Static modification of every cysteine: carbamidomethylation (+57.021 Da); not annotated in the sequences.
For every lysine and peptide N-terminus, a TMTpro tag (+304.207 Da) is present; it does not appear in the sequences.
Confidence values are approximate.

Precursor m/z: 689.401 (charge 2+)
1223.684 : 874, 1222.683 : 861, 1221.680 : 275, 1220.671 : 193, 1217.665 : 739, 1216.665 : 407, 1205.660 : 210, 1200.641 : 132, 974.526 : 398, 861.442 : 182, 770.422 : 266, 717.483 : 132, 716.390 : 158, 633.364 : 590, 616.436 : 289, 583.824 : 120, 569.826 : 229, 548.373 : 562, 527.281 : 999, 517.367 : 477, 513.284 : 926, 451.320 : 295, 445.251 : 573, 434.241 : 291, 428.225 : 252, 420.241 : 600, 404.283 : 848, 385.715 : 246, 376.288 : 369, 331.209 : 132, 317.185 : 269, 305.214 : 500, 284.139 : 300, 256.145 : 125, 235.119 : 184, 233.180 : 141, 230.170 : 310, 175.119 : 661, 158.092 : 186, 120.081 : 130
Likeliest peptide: VIVTSENGVR (confidence 99%)
PTMs: only the fixed ones
Backbone bonds with an ion: 7 of 9
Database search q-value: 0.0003
Protein match: Tubulin tyrosine ligase like 12 (Ttll12, D4A1Q9)
Protein positions: 145-154
Precursor neutral mass: 1376.787 Da
Order not shown by the fragments: S5-E6, G8-V9
Fragment assignments:
1223.684 : 874 <unassigned>, 1222.683 : 861 <unassigned>, 1221.680 : 275 <unassigned>, 1220.671 : 193 <unassigned>, 1217.665 : 739 <unassigned>, 1216.665 : 407 <unassigned>, 1205.660 : 210 <unassigned>, 1200.641 : 132 <unassigned>, 974.526 : 398 <y(9)+>, 861.442 : 182 <y(8)+>, 770.422 : 266 <unassigned>, 717.483 : 132 <b(4)+>, 716.390 : 158 <unassigned>, 633.364 : 590 <unassigned>, 616.436 : 289 <b(3)+>, 583.824 : 120 <unassigned>, 569.826 : 229 <unassigned>, 548.373 : 562 <unassigned>, 527.281 : 999 <unassigned>, 517.367 : 477 <b(2)+>, 513.284 : 926 <unassigned>, 451.320 : 295 <unassigned>, 445.251 : 573 <y(4)+>, 434.241 : 291 <unassigned>, 428.225 : 252 <y(4)-NH3+>, 420.241 : 600 <unassigned>, 404.283 : 848 <b(1)+>, 385.715 : 246 <unassigned>, 376.288 : 369 <a(1)+>, 331.209 : 132 <y(3)+>, 317.185 : 269 <unassigned>, 305.214 : 500 <intact tag>, 284.139 : 300 <unassigned>, 256.145 : 125 <unassigned>, 235.119 : 184 <unassigned>, 233.180 : 141 <unassigned>, 230.170 : 310 <unassigned>, 175.119 : 661 <y(1)+>, 158.092 : 186 <y(1)-NH3+>, 120.081 : 130 <unassigned>

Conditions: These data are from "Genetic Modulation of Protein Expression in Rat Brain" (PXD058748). Species: Rattus norvegicus. Recorded for this sample: material: whole brain. Enzymatic digestion was performed using trypsin. The mass spectrometer used was Orbitrap Fusion, with HCD as the fragmentation method.